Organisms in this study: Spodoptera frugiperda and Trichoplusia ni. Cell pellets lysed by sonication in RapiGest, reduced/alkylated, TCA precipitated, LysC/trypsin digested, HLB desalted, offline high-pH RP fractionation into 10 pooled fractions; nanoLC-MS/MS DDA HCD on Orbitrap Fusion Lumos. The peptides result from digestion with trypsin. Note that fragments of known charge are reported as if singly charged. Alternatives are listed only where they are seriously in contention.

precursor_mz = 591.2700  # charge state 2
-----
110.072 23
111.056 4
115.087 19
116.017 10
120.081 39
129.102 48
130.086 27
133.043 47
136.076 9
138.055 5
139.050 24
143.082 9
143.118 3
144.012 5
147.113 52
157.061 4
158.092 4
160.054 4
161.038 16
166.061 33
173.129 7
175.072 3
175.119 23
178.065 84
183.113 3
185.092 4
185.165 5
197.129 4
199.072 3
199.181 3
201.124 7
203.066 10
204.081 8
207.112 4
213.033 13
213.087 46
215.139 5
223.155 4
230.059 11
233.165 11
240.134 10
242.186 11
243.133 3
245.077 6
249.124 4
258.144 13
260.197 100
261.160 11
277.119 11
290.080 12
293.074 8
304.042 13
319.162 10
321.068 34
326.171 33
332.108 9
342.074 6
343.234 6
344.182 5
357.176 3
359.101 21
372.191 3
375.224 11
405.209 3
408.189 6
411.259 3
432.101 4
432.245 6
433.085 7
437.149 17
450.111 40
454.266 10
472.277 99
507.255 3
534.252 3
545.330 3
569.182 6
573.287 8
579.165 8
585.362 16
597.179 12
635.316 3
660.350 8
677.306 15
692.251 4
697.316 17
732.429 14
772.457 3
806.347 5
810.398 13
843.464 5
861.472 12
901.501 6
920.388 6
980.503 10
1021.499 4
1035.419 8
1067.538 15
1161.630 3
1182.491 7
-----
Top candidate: C(+57.02)C(+57.02)EFLPDLK
Confidence: secure
Other candidates: none
Elemental formula: C51H80N12O16S2
Calculated mass: 1180.5257 Da
Observed mass: 1180.525 Da
Order not fixed by the main ion series: none
Peak identities: imm F = 120.081 | y1-18 = 129.102 | y1-17 = 130.086 | a1 = 133.043 | y1 = 147.113 | y2-18 = 242.186 | y2 = 260.197 | a2 = 293.074 | b2 = 321.068 | internal LPD = 326.171 | y3 = 375.224 | b3-18 = 432.101 | internal C(+57.02)EF = 437.149 | b3 = 450.111 | y4-18 = 454.266 | y4 = 472.277 | a4 = 569.182 | b4-18 = 579.165 | y5 = 585.362 | b4 = 597.179 | b5-18 = 692.251 | y6 = 732.429 | y7-18 = 843.464 | y7 = 861.472 | y8 = 1021.499 | b8 = 1035.419